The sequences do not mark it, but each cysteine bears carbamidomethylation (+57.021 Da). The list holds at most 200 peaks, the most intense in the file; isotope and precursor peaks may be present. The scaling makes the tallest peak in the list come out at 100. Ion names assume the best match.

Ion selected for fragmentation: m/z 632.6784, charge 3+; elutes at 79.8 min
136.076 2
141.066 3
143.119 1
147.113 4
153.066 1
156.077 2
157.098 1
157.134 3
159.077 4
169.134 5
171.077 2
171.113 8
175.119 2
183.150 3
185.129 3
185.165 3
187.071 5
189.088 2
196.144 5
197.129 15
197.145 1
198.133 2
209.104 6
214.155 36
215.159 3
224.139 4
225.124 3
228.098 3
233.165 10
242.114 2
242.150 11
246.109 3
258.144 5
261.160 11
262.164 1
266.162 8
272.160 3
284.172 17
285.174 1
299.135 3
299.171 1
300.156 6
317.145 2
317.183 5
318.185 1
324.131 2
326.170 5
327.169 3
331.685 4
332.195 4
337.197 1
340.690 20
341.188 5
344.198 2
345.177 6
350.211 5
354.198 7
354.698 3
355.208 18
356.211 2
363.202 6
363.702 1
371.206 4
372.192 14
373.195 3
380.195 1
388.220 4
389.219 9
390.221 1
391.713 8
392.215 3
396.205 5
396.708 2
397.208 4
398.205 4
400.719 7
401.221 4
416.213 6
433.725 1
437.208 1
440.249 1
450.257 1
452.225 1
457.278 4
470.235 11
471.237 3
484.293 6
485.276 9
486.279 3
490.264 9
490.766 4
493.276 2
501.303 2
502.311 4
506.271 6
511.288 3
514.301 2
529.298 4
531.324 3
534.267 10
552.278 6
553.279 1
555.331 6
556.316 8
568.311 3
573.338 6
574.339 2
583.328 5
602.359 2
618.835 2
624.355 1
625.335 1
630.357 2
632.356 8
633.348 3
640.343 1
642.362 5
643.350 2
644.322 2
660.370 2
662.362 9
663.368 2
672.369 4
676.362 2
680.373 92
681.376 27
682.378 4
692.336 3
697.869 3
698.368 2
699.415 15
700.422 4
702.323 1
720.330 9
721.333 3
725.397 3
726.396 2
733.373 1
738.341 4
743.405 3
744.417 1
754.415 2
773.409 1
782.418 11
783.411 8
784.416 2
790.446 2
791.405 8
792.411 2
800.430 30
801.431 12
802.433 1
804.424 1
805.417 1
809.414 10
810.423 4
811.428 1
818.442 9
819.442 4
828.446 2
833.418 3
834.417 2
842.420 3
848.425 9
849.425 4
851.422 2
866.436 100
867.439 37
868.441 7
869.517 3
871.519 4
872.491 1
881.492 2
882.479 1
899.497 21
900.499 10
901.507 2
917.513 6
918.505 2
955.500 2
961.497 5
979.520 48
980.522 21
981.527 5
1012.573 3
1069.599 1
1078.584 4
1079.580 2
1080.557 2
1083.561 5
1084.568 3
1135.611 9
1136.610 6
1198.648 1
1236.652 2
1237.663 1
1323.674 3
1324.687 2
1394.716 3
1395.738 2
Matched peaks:
| m/z | ion |
|---|---|
| 147.113 | y1 +K |
| 284.172 | y2 +H |
| 355.208 | y3 +A |
| 470.235 | y4 +D |
| 583.328 | y5 +L |
| 680.373 | y6 +P |
| 340.690 | y6^2 |
| 809.414 | y7 +E |
| 866.436 | y8 +G |
| 433.725 | y8^2 |
| 979.520 | y9 +I |
| 490.264 | y9^2 |
| 1078.584 | y10 +V |
| 1135.611 | y11 +G |
| 568.311 | y11^2 |
| 1236.652 | y12 +T |
| 618.835 | y12^2 |
| 1323.674 | y13 +S |
| 1394.716 | y14 +A |
| 697.869 | y14^2 |
| 754.415 | y15^2 +L |
| 242.150 | b2 +QI |
| 389.219 | b3 +F |
| 573.338 | b5 +LA |
| 660.370 | b6 +S |
| 818.442 | b8 +TG |
| 917.513 | b9 +V |
| 266.162 | y2-18 |
| 337.197 | y3-18 |
| 452.225 | y4-18 |
| 331.685 | y6-18^2 |
| 791.405 | y7-18 |
| 396.205 | y7-18^2 |
| 848.425 | y8-18 |
| 961.497 | y9-18 |
| 224.139 | b2-18 |
| 225.124 | b2-17 |
| 371.206 | b3-18 |
| 372.192 | b3-17 |
| 484.293 | b4-18 |
| 485.276 | b4-17 |
| 555.331 | b5-18 |
| 556.316 | b5-17 |
| 642.362 | b6-18 |
| 643.350 | b6-17 |
| 743.405 | b7-18 |
| 800.430 | b8-18 |
| 899.497 | b9-18 |
| 1012.573 | b10-18 |
| 1069.599 | b11-18 |
| 1198.648 | b12-18 |
| 214.155 | a2 |
| 790.446 | a8 |
| 141.066 | int. AS-18 |
| 143.119 | int. IG-28 |
| 157.098 | int. GV |
| 157.134 | int. LA-28 |
| 159.077 | int. AS |
| 171.077 | int. ST-18 |
| 171.113 | int. IG |
| 185.129 | int. LA |
| 187.071 | int. GE |
| 189.088 | int. ST |
| 209.104 | int. AH |
| 228.098 | int. STG-18 |
| 233.165 | int. IF-28 |
| 246.109 | int. STG |
| 258.144 | int. TGV |
| 261.160 | int. IF |
| 272.160 | int. LAS |
| 300.156 | int. IGE |
| 317.145 | int. ASTG |
| 324.131 | int. DAH |
| 326.170 | int. PLD |
| 332.195 | int. FLA |
| 345.177 | int. STGV |
| 397.208 | int. IGEP |
| 534.267 | int. PLDAH |
| 215.159 | a2 isotope |
| 262.164 | int. IF isotope |
| 285.174 | y2 isotope |
| 356.211 | y3 isotope |
| 373.195 | b3-17 isotope |
| 390.221 | b3 isotope |
| 396.708 | y7-18^2 isotope |
| 471.237 | y4 isotope |
| 486.279 | b4-17 isotope |
| 490.766 | y9^2 isotope |
| 574.339 | b5 isotope |
| 681.376 | y6 isotope |
| 682.378 | y6 2nd isotope |
| 698.368 | y14^2 isotope |
| 792.411 | y7-18 isotope |
| 801.431 | b8-18 isotope |
| 802.433 | b8-18 2nd isotope |
| 810.423 | y7 isotope |
| 811.428 | y7 2nd isotope |
| 819.442 | b8 isotope |
| 849.425 | y8-18 isotope |
| 867.439 | y8 isotope |
| 868.441 | y8 2nd isotope |
| 900.499 | b9-18 isotope |
| 901.507 | b9-18 2nd isotope |
| 980.522 | y9 isotope |
| 981.527 | y9 2nd isotope |
| 1079.580 | y10 isotope |
| 1136.610 | y11 isotope |
| 1237.663 | y12 isotope |
| 1324.687 | y13 isotope |
Candidate: QIFLASTGVIGEPLDAHK, 99%
Elemental formula: C86H138N22O26
Theoretical neutral mass: 1895.0153 Da
Intensity explained: 74%
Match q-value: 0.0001
From protein: Arginine biosynthesis bifunctional protein ArgJ (argJ, A0ABX6EEW3)
Observed mass: 1895.013 Da

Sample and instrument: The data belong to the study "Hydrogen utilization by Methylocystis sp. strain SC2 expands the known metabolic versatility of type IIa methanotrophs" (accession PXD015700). The sample was sourced from Methylocystis hydrogenophila. The proteins had been digested by trypsin. MS instrument: Q Exactive.